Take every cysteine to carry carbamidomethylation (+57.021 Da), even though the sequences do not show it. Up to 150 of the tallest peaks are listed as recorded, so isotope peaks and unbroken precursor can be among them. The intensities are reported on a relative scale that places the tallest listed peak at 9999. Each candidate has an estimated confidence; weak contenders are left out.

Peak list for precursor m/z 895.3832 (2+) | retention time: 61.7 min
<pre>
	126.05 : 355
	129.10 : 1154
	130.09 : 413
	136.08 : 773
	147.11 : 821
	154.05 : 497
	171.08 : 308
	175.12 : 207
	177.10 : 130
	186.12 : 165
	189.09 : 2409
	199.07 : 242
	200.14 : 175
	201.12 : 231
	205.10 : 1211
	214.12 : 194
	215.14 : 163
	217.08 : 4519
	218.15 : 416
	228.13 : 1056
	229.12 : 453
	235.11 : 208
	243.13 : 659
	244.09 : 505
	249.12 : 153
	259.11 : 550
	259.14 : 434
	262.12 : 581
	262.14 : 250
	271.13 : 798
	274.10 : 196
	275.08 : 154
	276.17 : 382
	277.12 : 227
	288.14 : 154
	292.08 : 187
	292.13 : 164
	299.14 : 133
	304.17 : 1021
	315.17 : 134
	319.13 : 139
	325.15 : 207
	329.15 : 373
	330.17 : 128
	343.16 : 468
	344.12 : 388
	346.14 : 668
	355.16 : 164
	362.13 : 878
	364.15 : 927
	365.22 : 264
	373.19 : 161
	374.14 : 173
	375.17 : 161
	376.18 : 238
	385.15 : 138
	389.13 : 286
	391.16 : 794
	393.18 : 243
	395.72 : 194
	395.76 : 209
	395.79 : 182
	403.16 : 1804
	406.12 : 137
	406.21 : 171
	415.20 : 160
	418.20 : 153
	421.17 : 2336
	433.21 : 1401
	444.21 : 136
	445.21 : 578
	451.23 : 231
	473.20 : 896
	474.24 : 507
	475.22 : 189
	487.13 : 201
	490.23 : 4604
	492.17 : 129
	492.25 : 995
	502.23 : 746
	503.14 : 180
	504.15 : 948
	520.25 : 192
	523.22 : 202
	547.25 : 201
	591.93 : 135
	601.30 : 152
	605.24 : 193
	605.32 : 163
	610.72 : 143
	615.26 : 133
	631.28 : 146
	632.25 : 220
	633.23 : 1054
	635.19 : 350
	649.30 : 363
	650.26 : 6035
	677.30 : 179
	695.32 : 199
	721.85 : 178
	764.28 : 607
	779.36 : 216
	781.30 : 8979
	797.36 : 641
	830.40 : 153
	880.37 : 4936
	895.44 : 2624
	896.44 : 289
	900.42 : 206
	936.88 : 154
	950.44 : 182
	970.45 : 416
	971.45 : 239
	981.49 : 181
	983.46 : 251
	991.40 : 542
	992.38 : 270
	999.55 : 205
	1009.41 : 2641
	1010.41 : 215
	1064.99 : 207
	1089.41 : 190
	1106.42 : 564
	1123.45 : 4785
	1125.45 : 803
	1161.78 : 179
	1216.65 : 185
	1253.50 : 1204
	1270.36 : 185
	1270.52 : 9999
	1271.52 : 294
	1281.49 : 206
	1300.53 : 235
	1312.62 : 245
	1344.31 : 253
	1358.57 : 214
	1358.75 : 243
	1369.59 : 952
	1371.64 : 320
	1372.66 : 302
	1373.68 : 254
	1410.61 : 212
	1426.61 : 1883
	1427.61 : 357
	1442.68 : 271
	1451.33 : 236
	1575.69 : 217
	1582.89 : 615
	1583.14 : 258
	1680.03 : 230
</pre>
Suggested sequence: SEFGVFNEVMCGGNDK, almost certain
Modifications: only the fixed ones; Monoisotopic mass: 1788.7447 Da; Matched intensity: 72%; Bonds covered: 14 of 15; From protein: beta-N-acetylhexosaminidase (FUT82_07365, A0A0B7GSA8); Measured neutral mass: 1788.752 Da; Order not shown by the fragments: S1-E2
Marked peaks:
1270.52 → y11
781.30 → y7
650.26 → y6
880.37 → y8
1123.45 → y10
490.23 → y5
217.08 → b2
1009.41 → y9
189.09 → a2
421.17 → b4
1426.61 → y13
403.16 → b4-H2O
433.21 → y4
205.10 → FG internal
1253.50 → y11-NH3
129.10 → y1-H2O
633.23 → y6-NH3
304.17 → FGV internal
1369.59 → y12
364.15 → b3
473.20 → y5-NH3
147.11 → y1
391.16 → FNE internal
502.23 → b5-H2O
346.14 → b3-H2O
764.28 → y7-NH3
262.12 → FN internal
1106.42 → y10-NH3
259.11 → EF-H2O internal
991.40 → y9-H2O
244.09 → NE internal
343.16 → NEV internal
229.12 → EV internal
130.09 → y1-NH3
344.12 → GGND internal
649.30 → b6-H2O
1427.61 → y13 13C
1271.52 → y11 13C
389.13 → CGGN internal
992.38 → y9-NH3
262.14 → y2
393.18 → a4
199.07 → b2-H2O
376.18 → y3
1300.53 → b11
201.12 → EV-CO internal
277.12 → EF internal
632.25 → y6-H2O
1010.41 → y9 13C
325.15 → NEV-H2O internal
292.08 → MC internal
275.08 → CGG internal
249.12 → EF-CO internal
406.12 → MCGG internal
177.10 → FG-CO internal

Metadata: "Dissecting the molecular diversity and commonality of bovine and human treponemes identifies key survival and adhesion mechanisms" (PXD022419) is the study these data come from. Proteolysis was carried out with trypsin. Which instrument? Q Exactive.